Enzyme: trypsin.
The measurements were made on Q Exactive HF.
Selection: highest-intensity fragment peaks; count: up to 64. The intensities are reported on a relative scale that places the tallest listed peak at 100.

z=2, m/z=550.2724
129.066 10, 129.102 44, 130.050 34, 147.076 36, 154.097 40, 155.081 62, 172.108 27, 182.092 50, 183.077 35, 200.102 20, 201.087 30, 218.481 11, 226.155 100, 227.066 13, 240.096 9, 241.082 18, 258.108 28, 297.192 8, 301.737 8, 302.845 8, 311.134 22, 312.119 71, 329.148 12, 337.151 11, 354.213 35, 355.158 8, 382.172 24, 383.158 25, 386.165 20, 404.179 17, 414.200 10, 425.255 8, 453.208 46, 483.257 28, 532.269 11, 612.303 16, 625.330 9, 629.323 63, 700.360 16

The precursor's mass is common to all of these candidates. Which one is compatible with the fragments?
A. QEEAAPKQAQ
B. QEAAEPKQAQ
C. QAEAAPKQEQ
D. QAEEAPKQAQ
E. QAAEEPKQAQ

Candidate C. The counts of b and y ions that match are 2 for A, 4 for B, 7 for C, 3 for D and 3 for E.

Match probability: 99%
Fragment assignments:
* 129.066 = y1-H2O+
* 130.050 = y1-NH3+
* 147.076 = y1+
* 172.108 = a2+
* 182.092 = b2-H2O+
* 183.077 = b2-NH3+
* 200.102 = b2+
* 201.087 = int(AE)
* 226.155 = int(PK)
* 258.108 = y2-H2O+
* 297.192 = int(APK)
* 311.134 = b3-H2O+
* 312.119 = b3-NH3+
* 329.148 = b3+
* 354.213 = int(PKQ)
* 382.172 = b4-H2O+
* 383.158 = b4-NH3+
* 386.165 = y3-H2O+
* 404.179 = y3+
* 453.208 = b5-H2O+
* 483.257 = int(PKQE)
* 532.269 = y4+
* 612.303 = y5-NH3+
* 629.323 = y5+
* 700.360 = y6+